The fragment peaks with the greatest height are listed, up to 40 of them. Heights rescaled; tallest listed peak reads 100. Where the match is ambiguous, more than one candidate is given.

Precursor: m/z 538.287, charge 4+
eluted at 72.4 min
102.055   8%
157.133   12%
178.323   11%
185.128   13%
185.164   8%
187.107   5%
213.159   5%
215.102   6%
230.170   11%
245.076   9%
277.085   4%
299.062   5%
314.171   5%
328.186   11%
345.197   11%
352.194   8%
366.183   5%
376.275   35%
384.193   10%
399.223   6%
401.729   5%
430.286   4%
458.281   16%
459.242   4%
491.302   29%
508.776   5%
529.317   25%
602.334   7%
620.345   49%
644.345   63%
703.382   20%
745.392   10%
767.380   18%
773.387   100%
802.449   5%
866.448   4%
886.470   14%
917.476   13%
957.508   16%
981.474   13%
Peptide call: [+229.1629]-DLADELALVDVM[+15.9949]EDK[+229.1629] (0.99)
Elemental formula: C87[13C]8H158N18[15N]2O33S | Explained intensity: 94% | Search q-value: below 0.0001 | Protein: L-lactate dehydrogenase A chain (Ldha, P06151) | Measured neutral mass: 2149.119 Da | Order taken from the database: L8-V9
Annotation:
102.055   8% Imm-E
157.133   12% LA-CO internal
178.323   11% ?
185.128   13% LA internal
185.164   8% LV-CO internal
187.107   5% VD-CO internal
213.159   5% LV internal
215.102   6% VD internal
230.170   11% intact tag
245.076   9% DE internal
277.085   4% M[+15.9949]E internal
299.062   5% ?
314.171   5% ELA internal
328.186   11% LVD internal
345.197   11% b1
352.194   8% y4-CH4SO++
366.183   5% ?
376.275   35% y1
384.193   10% y4++
399.223   6% ALVD internal
401.729   5% ?
430.286   4% a2
458.281   16% b2
459.242   4% ?
491.302   29% y2
508.776   5% ?
529.317   25% b3
602.334   7% y3-H2O
620.345   49% y3
644.345   63% b4
703.382   20% y4-CH4SO
745.392   10% y11-NH3++
767.380   18% y4
773.387   100% b5
802.449   5% y5-CH4SO
866.448   4% y5
886.470   14% b6
917.476   13% y6-CH4SO
957.508   16% b7
981.474   13% y6

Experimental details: The biological source of the sample is Mus musculus. Sample details: strain: C57BL/6J; material: quadriceps muscle; extract: TiO2 phosphopeptide enrichment (acetyl-lysine flow-through); sex: female; mixed groups: young, aged, aged + Corylin, pooled reference. Protein cleavage by trypsin. Source instrument: Orbitrap Fusion Lumos.